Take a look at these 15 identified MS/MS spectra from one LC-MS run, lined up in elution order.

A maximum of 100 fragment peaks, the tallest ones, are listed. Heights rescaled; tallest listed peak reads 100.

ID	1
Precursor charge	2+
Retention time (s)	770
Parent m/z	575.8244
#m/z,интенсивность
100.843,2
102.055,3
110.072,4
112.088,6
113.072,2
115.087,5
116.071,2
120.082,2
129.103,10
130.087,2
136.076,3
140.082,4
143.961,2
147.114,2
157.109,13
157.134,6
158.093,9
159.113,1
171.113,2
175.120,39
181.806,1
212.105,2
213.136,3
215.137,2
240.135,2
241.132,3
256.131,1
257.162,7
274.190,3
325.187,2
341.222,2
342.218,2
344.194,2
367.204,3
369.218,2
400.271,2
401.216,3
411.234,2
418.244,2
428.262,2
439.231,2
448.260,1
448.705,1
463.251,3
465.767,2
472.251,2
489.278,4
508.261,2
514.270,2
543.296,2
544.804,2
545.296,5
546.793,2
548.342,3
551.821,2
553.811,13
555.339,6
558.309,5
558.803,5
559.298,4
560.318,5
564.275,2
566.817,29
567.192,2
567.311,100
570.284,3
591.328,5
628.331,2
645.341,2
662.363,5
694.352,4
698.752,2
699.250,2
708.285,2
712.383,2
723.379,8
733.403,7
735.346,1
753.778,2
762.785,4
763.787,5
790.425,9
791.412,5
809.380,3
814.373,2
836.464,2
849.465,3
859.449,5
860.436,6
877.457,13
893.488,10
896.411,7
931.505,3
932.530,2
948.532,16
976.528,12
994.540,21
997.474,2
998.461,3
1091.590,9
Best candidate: RTGIYAAGSVR, confident
Modifications: none; Theoretical neutral mass: 1149.6255 Da; Precursor error: +7.6 ppm; Measured neutral mass: 1149.634 Da
Assignments:
567.311  p-17^2+
175.120  y1
566.817  p-18^2+
994.540  y10
948.532  a10
877.457  b9
157.109  y1-18
976.528  b10
893.488  y9
790.425  b8
158.093  y1-17
723.379  y7
257.162  y2-17
733.403  b7
860.436  b9-17
112.088  immonium R-17
560.318  y6
662.363  b6
591.328  b5
859.449  b9-18
489.278  y5
401.216  y4-17
367.204  b7^2+
241.132  b2-17
849.465  a9
274.190  y2
136.076  immonium Y
418.244  y4
428.262  b4
439.231  b9^2+
411.234  b4-17
344.194  y3-17
400.271  a4
543.296  y6-17
836.464  y8
472.251  y5-17
171.113  internal-GI
645.341  b6-17

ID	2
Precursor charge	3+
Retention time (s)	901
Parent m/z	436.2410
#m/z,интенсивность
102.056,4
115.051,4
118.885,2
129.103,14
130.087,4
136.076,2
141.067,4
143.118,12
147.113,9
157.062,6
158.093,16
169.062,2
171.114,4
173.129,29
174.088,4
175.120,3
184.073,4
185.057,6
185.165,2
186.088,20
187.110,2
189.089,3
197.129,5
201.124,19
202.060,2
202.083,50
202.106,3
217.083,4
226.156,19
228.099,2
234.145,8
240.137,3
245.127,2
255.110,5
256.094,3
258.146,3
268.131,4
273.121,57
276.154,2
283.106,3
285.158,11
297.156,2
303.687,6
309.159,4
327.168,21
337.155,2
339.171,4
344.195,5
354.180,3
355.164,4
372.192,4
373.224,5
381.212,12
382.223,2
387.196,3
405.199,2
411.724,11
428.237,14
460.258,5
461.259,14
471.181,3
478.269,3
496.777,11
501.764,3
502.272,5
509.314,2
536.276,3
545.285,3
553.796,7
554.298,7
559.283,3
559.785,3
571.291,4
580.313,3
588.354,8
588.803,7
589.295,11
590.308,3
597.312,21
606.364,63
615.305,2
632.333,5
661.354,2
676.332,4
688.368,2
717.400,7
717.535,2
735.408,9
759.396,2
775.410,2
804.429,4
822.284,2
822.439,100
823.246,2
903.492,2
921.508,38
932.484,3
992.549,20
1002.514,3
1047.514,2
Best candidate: ISNAVSEPKFSK, confident
Modifications: none; Theoretical neutral mass: 1305.6929 Da; Precursor error: +6.3 ppm; From protein: Dissimilatory sulfite reductase beta subunit (SAMN02745219_00873, A0A1M6DA33); Position in protein: 289-300; Measured neutral mass: 1305.701 Da
Assignments:
822.439  y7
606.364  y5
273.121  internal-SNA
202.083  internal-SN
921.508  y8
173.129  a2
597.312  y11^2+
992.549  y9
186.088  internal-NA
201.124  b2
226.156  internal-PK
158.093  internal-NA-28
461.259  y8^2+
129.103  y1-18
381.212  y3
143.118  internal-AV-28
496.777  y9^2+
411.724  y7^2+
285.158  internal-NAV
147.113  y1
735.408  y6
234.145  y2
588.354  y5-18
717.400  y6-18
554.298  b6-18
588.803  y11-17^2+
553.796  y10^2+
303.687  y5^2+
255.110  internal-SNA-18
460.258  internal-PKFS
373.224  internal-PKF
502.272  internal-EPKF
372.192  internal-SNAV
174.088  internal-SN-28
102.056  immonium E
171.114  internal-AV
184.073  internal-SN-18
217.083  internal-SE
130.087  y1-17
804.429  y7-18
545.285  y10-17^2+
240.137  internal-AVS-18
258.146  internal-AVS
189.089  internal-SE-28
903.492  y8-18
187.110  internal-VS
509.314  y4
297.156  b3-18

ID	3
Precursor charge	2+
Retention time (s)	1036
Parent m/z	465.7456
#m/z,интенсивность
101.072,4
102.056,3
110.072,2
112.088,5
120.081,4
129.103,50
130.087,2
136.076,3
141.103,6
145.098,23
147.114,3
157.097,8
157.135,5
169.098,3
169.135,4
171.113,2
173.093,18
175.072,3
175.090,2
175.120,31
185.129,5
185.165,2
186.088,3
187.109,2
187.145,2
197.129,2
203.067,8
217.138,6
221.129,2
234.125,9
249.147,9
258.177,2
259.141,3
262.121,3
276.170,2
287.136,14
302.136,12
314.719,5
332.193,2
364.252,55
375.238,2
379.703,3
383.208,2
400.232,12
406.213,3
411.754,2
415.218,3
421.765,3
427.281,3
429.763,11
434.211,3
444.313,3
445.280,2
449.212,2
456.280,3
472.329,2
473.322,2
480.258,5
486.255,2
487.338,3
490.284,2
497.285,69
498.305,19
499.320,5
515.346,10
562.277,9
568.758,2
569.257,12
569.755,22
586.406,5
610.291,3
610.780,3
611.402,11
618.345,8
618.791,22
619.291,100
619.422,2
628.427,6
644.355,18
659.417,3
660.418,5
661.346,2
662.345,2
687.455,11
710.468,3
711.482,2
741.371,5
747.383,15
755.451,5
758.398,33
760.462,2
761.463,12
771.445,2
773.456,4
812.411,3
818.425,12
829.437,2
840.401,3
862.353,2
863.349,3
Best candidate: TANFPPQR, confident
Modifications: none; Theoretical neutral mass: 929.4719 Da; Precursor error: +5.1 ppm; From protein: Chemotaxis protein MotB (SAMN02745219_02753, A0A1M6K0Y9); Position in protein: 212-219; Measured neutral mass: 929.477 Da
Assignments:
497.285  y4
758.398  y6
175.120  y1
145.098  a2
644.355  y5
173.093  b2
287.136  b3
400.232  y3
249.147  y4^2+
480.258  y4-17
741.371  y6-17
112.088  immonium R-17
101.072  immonium Q
120.081  immonium F
379.703  y6^2+
812.411  y7-17
415.218  y7^2+
259.141  a3
829.437  y7
383.208  y3-17
Probable second peptide in the scan: IAEGAAMIR, 2+, precursor 466.26. Ions: b2 185.129, y4 490.284, y6 618.345, y7 747.383, y8 818.425

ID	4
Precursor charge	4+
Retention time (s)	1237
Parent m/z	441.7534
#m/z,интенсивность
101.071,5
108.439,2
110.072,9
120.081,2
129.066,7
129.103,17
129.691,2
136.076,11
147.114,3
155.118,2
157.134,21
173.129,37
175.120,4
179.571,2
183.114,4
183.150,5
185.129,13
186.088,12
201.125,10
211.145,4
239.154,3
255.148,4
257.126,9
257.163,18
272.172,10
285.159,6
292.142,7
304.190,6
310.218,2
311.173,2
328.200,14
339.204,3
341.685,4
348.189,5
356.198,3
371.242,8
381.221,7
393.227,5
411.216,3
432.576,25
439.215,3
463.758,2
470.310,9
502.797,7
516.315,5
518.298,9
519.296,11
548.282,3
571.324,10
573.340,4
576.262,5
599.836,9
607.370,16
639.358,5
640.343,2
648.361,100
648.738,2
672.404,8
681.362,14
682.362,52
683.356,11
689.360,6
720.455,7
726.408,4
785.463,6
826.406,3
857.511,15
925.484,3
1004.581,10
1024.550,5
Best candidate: IAGAGVPGHFHIHVVPR, confident
Modifications: none; Theoretical neutral mass: 1762.9743 Da; Precursor error: +5.7 ppm; From protein: Diadenosine tetraphosphate (Ap4A) hydrolase (SAMN02745219_00190, A0A1M6ALH2); Position in protein: 109-125; Measured neutral mass: 1762.984 Da
Assignments:
648.361  y11^2+
432.576  y11^3+
157.134  a2
607.370  y5
857.511  y7
185.129  b2
186.088  internal-GAG
571.324  y9^2+
272.172  y2
1004.581  y8
470.310  y4
110.072  immonium H
599.836  y10^2+
257.126  internal-AGAG
371.242  y3
129.066  internal-AG
720.455  y6
381.221  y9^3+
292.142  internal-PGH
502.797  y8^2+
285.159  internal-GAGV
304.190  y5^2+
101.071  internal-AG-28
726.408  y13^2+
175.120  y1
255.148  y2-17
120.081  immonium F
311.173  internal-GVPG

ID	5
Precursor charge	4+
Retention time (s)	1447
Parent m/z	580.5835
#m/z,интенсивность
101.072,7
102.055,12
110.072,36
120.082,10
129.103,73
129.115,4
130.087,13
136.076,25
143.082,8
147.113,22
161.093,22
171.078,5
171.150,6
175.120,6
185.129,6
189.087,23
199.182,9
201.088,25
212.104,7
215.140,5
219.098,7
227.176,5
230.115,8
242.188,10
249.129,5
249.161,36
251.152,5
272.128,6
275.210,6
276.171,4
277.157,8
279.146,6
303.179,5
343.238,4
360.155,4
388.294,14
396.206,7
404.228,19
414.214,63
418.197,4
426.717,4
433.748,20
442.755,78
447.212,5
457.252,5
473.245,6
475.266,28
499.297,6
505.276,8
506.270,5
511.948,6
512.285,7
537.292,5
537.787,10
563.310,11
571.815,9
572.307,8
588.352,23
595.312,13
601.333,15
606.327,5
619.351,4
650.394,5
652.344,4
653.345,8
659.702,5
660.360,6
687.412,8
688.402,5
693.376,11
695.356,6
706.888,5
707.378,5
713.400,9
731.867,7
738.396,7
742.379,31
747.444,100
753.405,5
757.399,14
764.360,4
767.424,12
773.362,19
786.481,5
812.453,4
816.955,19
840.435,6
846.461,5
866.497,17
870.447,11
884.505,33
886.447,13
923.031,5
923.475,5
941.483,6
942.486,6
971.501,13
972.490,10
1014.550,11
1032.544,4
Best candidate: IKTPEKELEISHGAVVLATGAR, probable
Modifications: none; Theoretical neutral mass: 2318.2958 Da; Precursor error: +3.9 ppm; From protein: NADPH-dependent glutamate synthase beta chain (SAMN02745219_00786, A0A1M6CWT1); Position in protein: 1151-1172; Measured neutral mass: 2318.305 Da
Assignments:
747.444  y15^2+
110.072  immonium H
475.266  y5
588.352  y6
816.955  b15^2+
404.228  y4
866.497  b16^2+
102.055  immonium E
767.424  b14^2+
693.376  y20^3+
242.188  b2
687.412  y7
512.285  b14^3+ M+1
511.948  b14^3+
175.120  y1
303.179  y3
659.702  y19^3+
923.031  b17^2+
457.252  y5-18
786.481  y8
343.238  b3
129.115  immonium R

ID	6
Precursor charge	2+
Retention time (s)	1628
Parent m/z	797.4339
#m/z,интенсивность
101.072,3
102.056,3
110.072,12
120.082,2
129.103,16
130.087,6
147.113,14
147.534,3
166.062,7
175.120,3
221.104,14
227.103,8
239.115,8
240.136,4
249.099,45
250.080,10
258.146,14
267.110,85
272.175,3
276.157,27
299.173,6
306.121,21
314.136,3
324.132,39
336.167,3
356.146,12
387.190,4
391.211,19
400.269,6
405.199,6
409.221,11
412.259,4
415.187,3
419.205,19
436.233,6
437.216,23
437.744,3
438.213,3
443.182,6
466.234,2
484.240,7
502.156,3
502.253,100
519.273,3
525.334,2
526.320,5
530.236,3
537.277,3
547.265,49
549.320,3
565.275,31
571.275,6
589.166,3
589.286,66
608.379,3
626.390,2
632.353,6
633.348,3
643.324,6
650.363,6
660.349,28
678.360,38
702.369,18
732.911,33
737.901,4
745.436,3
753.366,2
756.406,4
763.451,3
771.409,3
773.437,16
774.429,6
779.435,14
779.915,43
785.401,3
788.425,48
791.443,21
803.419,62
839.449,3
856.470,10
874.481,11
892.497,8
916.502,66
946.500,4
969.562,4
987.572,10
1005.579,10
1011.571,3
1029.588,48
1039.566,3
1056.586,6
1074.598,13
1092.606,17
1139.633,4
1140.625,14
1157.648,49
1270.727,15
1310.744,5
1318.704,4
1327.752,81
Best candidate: EHGLQIITLSPEEK, confident
Modifications: none; Theoretical neutral mass: 1592.8410 Da; Precursor error: +7.7 ppm; From protein: TRAP-type C4-dicarboxylate transport system, substrate-binding protein (SAMN02745219_00230, A0A1M6APT6); Position in protein: 297-310; Measured neutral mass: 1592.853 Da
Assignments:
502.253  y4
267.110  b2
1327.752  y12
916.502  y8
589.286  y5
803.419  y7
547.265  b5-18
1157.648  y10
1029.588  y9
788.425  p-18^2+
249.099  b2-18
324.132  b3
678.360  b6
732.911  y13^2+
565.275  b5
660.349  b6-18
276.157  y2
437.216  b4
791.443  b7
306.121  b3-18
419.205  b4-18
702.369  y6
1092.606  b10
773.437  b7-18
129.103  y1-18
1270.727  y11
258.146  y2-18
147.113  y1
1140.625  y10-17
1074.598  b10-18
110.072  immonium H
356.146  internal-PEE
409.221  a4
874.481  b8-18
987.572  b9-18
1005.579  b9
227.103  internal-PE
892.497  b8
239.115  a2
484.240  y4-18
436.233  internal-HGLQ
571.275  y5-18
443.182  internal-SPEE
405.199  y3
650.363  a6
130.087  y1-17
299.173  internal-GLQ
1139.633  y10-18
1318.704  b12
412.259  internal-GLQI
387.190  y3-18
785.401  y7-18
314.136  internal-SPE
763.451  a7
437.744  b8-18^2+
102.056  a1
537.277  a5
101.072  immonium Q
1011.571  y9-18

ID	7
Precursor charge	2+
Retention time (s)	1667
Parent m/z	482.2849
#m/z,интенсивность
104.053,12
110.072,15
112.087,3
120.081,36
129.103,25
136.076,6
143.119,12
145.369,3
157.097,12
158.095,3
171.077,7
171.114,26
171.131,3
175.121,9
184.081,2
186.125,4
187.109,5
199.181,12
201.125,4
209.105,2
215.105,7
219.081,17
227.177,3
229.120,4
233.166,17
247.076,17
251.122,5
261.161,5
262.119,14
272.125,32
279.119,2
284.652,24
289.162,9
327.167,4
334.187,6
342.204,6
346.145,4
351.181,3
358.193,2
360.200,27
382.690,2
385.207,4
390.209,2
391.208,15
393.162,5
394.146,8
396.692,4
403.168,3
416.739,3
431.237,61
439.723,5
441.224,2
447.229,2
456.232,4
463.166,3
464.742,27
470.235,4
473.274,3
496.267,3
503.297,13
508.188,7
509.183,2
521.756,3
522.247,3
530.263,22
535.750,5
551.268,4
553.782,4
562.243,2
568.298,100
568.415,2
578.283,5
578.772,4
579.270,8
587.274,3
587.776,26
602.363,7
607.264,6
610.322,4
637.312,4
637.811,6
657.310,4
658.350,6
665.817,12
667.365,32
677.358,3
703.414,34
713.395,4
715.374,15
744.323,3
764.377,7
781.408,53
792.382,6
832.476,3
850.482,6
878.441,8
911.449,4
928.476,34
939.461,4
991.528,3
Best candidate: LFTVLNTR, probable
Modifications: none; Theoretical neutral mass: 962.5549 Da; Precursor error: +0.3 ppm; From protein: DUF262 domain-containing protein (SAMN02745219_00395, A0A1M6BD35); Position in protein: 215-222; Measured neutral mass: 962.555 Da
Assignments:
120.081  immonium F
703.414  y6
233.166  a2
503.297  y4
175.121  y1
602.363  y5
850.482  y7
261.161  b2
832.476  y7-18
416.739  y7-18^2+
473.274  p-18^2+
112.087  immonium R-17
158.095  y1-17
390.209  y3

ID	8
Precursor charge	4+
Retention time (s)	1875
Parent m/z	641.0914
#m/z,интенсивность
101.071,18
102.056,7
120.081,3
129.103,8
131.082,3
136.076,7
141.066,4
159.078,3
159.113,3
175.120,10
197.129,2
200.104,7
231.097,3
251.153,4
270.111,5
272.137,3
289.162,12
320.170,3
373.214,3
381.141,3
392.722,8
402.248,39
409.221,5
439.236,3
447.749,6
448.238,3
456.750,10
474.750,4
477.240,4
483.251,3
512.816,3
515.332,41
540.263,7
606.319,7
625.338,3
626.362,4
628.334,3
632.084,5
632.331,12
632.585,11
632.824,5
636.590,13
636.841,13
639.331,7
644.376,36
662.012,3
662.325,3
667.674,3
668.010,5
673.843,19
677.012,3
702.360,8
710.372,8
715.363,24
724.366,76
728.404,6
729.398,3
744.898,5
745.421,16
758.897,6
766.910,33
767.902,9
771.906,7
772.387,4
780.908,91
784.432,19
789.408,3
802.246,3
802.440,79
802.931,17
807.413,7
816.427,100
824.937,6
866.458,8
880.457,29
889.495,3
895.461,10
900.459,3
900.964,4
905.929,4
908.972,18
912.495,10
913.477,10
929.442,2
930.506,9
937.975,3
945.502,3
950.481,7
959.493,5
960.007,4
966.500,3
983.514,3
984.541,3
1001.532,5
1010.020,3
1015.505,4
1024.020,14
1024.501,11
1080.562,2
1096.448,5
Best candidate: IIRSEEERFGETLAQGTEILNR, confident
Modifications: none; Theoretical neutral mass: 2560.3245 Da; Precursor error: +4.7 ppm; From protein: Alanine--tRNA ligase (alaS, A0A1M6ID53); Position in protein: 348-369; Measured neutral mass: 2560.336 Da
Assignments:
816.427  b14^2+
780.908  b13^2+
802.440  y7
724.366  b12^2+
515.332  y4
402.248  y3
644.376  y5
880.457  b15^2+
715.363  b12-18^2+
673.843  b11^2+
784.432  y7-18
101.071  immonium Q
908.972  b16^2+
745.421  y6
1024.020  b18^2+
636.590  p-18^4+
636.841  p-17^4+
289.162  y2
913.477  y8-17
175.120  y1
456.750  y8-18^2+
912.495  y8-18
930.506  y8
392.722  y7-18^2+
200.104  internal-AQ
606.319  b16^3+
771.906  b13-18^2+
807.413  b14-18^2+
950.481  b17-18^2+
102.056  immonium E
728.404  b6
959.493  b17^2+
1001.532  y9
900.964  b16-17^2+ M+1
772.387  b13-17^2+
1015.505  b18-17^2+
626.362  y5-18
141.066  internal-GT-18
272.137  y2-17
131.082  internal-GT-28
231.097  internal-ET
900.459  b16-17^2+
159.078  internal-GT
373.214  y6^2+
483.251  b12^3+
120.081  immonium F
1080.562  b19^2+

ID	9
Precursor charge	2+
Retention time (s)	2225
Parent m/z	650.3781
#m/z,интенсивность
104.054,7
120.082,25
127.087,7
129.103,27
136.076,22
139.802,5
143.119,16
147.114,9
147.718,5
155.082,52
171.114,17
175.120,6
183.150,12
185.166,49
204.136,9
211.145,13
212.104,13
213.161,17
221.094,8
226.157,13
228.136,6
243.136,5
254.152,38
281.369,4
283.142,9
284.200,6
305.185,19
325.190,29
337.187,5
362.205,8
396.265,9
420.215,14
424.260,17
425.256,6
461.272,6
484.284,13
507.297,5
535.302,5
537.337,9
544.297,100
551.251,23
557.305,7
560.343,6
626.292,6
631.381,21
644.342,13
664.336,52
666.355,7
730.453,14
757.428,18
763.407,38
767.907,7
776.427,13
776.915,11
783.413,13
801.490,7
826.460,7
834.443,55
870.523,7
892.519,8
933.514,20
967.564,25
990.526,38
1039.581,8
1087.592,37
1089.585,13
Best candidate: VLPGVAVLMDTGK, probable
Modifications: none; Theoretical neutral mass: 1298.7268 Da; Precursor error: +11.4 ppm; From protein: Phosphoglycerate kinase (pgk, A0A1M6C497); Position in protein: 383-395; Measured neutral mass: 1298.742 Da
Assignments:
544.297  y11^2+
834.443  y8
664.336  y6
155.082  internal-PG
185.166  a2
990.526  y10
254.152  internal-PGV
763.407  y7
1087.592  y11
325.190  internal-PGVA
129.103  y1-18
551.251  y5
933.514  y9
305.185  y3
424.260  internal-PGVAV
213.161  b2
171.114  internal-VA
143.119  internal-VA-28
420.215  y4
211.145  internal-LP
183.150  internal-LP-28
147.114  y1
204.136  y2
537.337  b6
127.087  internal-PG-28
104.054  immonium M
284.200  internal-AVL
228.136  internal-GVA
Probable second peptide in the scan: YGLPILSPIDGR, 2+, precursor 650.87. Ions: y1 175.120, b2 221.094, y5 557.305, y6 644.342, y7 757.428, y9 967.564

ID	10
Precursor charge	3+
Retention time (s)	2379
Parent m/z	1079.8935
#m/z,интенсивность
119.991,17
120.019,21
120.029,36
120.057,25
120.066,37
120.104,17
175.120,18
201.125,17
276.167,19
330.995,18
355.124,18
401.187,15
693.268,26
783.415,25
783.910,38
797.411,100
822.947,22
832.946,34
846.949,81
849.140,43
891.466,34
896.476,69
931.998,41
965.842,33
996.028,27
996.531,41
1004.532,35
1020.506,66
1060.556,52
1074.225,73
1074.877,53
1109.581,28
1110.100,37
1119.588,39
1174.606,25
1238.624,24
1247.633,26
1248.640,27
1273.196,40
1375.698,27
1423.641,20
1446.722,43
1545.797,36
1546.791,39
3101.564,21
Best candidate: VEDSFDPIRLGGIGHVVAQQVEEATGKETR, probable
Modifications: none; Theoretical neutral mass: 3236.6426 Da; Precursor error: +5.0 ppm; From protein: ATP-dependent 6-phosphofructokinase (pfkA, A0A1M6DFJ2); Position in protein: 255-284; Measured neutral mass: 3236.659 Da
Assignments:
797.411  b15^2+
846.949  b16^2+
1074.225  p-17^3+
896.476  b17^2+
1020.506  y9
1446.722  y13
996.531  y19-17^2+
931.998  b18^2+
1273.196  y24^2+
1119.588  y10
1546.791  y14 M+1
1545.797  y14
891.466  y8
1109.581  b21^2+
996.028  b19^2+
1375.698  y12
1248.640  y11 M+1
1247.633  y11
693.268  b6
1238.624  b23^2+
822.947  y15^2+
276.167  y2
175.120  y1
201.125  a2

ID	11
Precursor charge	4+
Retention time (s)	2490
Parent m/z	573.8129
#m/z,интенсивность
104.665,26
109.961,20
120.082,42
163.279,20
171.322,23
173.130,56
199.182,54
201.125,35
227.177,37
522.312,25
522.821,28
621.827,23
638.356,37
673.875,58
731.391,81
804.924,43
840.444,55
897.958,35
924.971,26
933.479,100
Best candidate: ILSIADAFDAMTGGRPYLKPR, probable
Modifications: none; Theoretical neutral mass: 2291.2096 Da; Precursor error: +5.6 ppm; From protein: HD domain-containing protein (GFC01_12350, A0A6N7ISJ7); Position in protein: 127-147; Measured neutral mass: 2291.222 Da
Assignments:
933.479  y17^2+
731.391  y13^2+
673.875  y12^2+
173.130  internal-LS-28
840.444  y15^2+
199.182  a2
804.924  y14^2+
120.082  immonium F
638.356  y11^2+
227.177  b2
897.958  y16^2+
201.125  internal-LS
924.971  y17-17^2+
522.312  y9^2+

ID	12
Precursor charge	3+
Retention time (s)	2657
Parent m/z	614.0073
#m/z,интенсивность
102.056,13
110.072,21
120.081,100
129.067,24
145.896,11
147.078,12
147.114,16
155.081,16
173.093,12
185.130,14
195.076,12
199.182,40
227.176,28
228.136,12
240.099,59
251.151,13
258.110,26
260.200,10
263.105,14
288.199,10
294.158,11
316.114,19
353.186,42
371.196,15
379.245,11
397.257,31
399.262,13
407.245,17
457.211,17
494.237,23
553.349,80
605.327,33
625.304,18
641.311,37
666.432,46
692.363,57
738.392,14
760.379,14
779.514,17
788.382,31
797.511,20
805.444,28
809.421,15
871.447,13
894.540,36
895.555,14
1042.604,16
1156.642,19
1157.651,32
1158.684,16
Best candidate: HINEFFPGTPLLDVLK, probable
Modifications: none; Theoretical neutral mass: 1838.9931 Da; Precursor error: +3.8 ppm; From protein: Transcriptional regulator containing PAS, AAA-type ATPase, and DNA-binding Fis domains (SAMN02745219_03001, A0A1M6KYL2); Position in protein: 57-72; Measured neutral mass: 1839.000 Da
Assignments:
120.081  immonium F
353.186  internal-PGTP
641.311  b5
788.382  b6
494.237  b4
110.072  immonium H
797.511  y7
779.514  y7-18
147.114  y1
760.379  a6
251.151  b2
399.262  y7^2+
102.056  immonium E
260.200  y2
Probable second peptide in the scan: IIPMEVPALAISSTEIR, 3+, precursor 614.02. Ions: b2 227.176, y5 605.327, y6 692.363, y7 805.444, y11 1157.651

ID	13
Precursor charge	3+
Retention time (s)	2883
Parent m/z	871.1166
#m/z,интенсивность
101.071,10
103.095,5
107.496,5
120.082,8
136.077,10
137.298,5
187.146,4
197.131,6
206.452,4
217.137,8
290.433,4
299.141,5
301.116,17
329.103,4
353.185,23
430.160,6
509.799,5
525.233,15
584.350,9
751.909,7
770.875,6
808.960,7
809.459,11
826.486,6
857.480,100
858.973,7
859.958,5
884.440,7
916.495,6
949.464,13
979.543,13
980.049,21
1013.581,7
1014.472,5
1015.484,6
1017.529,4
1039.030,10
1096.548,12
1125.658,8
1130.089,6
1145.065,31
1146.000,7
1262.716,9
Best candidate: (pyro)-QIQGDEPFPPAWHISVELAQPLR, probable
Modifications: cyclisation to pyroglutamate on the N-terminus; Theoretical neutral mass: 2610.3231 Da; Precursor error: +1.9 ppm; From protein: Bifunctional purine biosynthesis protein PurH (purH, A0A1M6IV41); Position in protein: 189-211; Measured neutral mass: 2610.328 Da
Assignments:
857.480  y15^2+
353.185  b3
980.049  y17^2+ M+1
301.116  internal-QGD
525.233  b5
979.543  y17^2+
949.464  b17-17^2+
809.459  y7-17
101.071  immonium Q
1262.716  y11
584.350  y5
120.082  immonium F
1125.658  y10
808.960  y14^2+
884.440  b16-18^2+
751.909  y13-17^2+
1130.089  y20^2+
430.160  internal-QGDE
826.486  y7
197.131  a2

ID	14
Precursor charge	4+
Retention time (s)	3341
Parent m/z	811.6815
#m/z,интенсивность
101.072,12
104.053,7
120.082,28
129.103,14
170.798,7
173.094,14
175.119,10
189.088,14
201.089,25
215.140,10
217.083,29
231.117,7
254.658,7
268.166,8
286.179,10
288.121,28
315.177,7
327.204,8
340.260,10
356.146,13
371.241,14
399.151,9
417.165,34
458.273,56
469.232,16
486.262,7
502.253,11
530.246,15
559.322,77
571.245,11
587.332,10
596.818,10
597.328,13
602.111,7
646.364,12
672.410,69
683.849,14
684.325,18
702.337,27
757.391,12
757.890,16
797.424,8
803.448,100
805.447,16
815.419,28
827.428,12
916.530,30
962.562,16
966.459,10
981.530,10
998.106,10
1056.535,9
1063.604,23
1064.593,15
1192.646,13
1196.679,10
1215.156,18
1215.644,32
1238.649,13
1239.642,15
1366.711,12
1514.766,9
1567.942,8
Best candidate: SEAEITALPEEIAAAKEEGIQFIMLTSPVR, probable
Modifications: none; Theoretical neutral mass: 3242.6744 Da; Precursor error: +6.9 ppm; From protein: NADPH-dependent glutamate synthase beta chain (SAMN02745219_00786, A0A1M6CWT1); Position in protein: 415-444; Measured neutral mass: 3242.697 Da
Assignments:
803.448  y7
559.322  y5
672.410  y6
458.273  y4
417.165  b4
916.530  y8
217.083  b2
815.419  b8
288.121  b3
120.082  immonium F
702.337  b7
201.089  internal-EA
1063.604  y9
1215.156  y22^2+
684.325  b7-18
469.232  internal-LPEE
530.246  b5
371.241  y3
189.088  a2
173.094  internal-TA
356.146  internal-PEE
101.072  immonium Q
502.253  a5
286.179  internal-ITA
587.332  y10-18^2+
175.119  y1
215.140  internal-IT
399.151  b4-18
268.166  internal-ITA-18
327.204  internal-IAAA
104.053  immonium M

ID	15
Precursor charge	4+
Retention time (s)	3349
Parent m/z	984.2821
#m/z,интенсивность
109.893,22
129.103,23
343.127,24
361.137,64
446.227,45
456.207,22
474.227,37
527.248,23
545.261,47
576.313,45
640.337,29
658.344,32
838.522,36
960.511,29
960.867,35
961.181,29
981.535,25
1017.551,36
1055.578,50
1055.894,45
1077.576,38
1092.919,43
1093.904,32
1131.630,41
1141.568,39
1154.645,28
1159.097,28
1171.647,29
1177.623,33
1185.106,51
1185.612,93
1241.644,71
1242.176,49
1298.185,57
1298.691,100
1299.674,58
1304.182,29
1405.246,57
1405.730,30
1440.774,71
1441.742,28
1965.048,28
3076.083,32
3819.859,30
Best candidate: SGTDIALLNGLANVIISEGLVNKEFVDTRTEGFEALK, probable
Modifications: none; Theoretical neutral mass: 3933.0735 Da; Precursor error: +6.5 ppm; From protein: Formate dehydrogenase (NADP) alpha subunit (SAMN02745219_03250, A0A1M6LVE9); Position in protein: 64-100; Measured neutral mass: 3933.099 Da
Assignments:
1298.691  y23^2+ M+1
1185.612  y21^2+ M+1
1241.644  y22^2+
361.137  b4
1298.185  y23^2+
1185.106  y21^2+
1055.578  b11
545.261  b6
446.227  a5
576.313  y10^2+
1092.919  y30^3+
1141.568  y20^2+
474.227  b5
658.344  b7
960.511  y26^3+
640.337  b7-18
343.127  b4-18
129.103  y1-18
527.248  b6-18
456.207  b5-18

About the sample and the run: The sample was taken from Desulfofundulus sp. TPOSR. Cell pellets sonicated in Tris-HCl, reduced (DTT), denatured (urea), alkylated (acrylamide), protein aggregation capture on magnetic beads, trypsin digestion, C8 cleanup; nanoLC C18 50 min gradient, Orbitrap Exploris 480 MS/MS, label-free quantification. Proteins were proteolysed with trypsin. Spectra from Orbitrap Exploris 480, fragmentation method HCD.